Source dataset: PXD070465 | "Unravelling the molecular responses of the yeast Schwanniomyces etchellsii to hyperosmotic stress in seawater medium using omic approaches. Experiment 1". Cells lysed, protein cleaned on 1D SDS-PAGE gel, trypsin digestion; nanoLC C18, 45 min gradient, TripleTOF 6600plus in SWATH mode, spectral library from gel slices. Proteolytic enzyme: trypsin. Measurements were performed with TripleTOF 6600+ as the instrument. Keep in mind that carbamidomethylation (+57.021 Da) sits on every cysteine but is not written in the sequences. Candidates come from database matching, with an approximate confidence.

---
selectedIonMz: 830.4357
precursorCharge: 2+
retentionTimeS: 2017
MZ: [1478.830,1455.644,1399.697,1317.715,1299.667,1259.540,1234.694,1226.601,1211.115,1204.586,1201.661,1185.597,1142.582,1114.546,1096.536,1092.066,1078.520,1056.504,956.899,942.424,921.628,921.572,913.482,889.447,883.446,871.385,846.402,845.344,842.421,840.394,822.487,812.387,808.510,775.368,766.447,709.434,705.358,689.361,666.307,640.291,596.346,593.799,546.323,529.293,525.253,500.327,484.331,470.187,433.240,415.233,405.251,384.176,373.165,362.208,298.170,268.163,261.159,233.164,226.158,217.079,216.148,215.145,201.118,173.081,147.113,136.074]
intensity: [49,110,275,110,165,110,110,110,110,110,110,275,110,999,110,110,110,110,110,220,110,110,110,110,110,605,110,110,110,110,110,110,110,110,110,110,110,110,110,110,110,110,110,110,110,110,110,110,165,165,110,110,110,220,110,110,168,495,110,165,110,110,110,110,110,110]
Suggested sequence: FITLAPELMDGIDPK - 99%
Mods: none
Chemical formula: C76H122N16O23S
Precursor error: -1.3 ppm
Explained intensity: 30%
Cleavages seen: 7 of 14
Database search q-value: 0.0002
Measured neutral mass: 1658.857 Da
Order not fixed by the main ion series: F1-I2, P6-L8, M9-D10, G11-P14
Peaks accounted for:
- 147.113: y1
- 233.164: a2
- 261.159: b2
- 362.208: b3
- 529.293: y5
- 546.323: b5
- 775.368: y7
- 1096.536: y10-H2O
- 1114.546: y10
- 1185.597: y11
- 1399.697: y13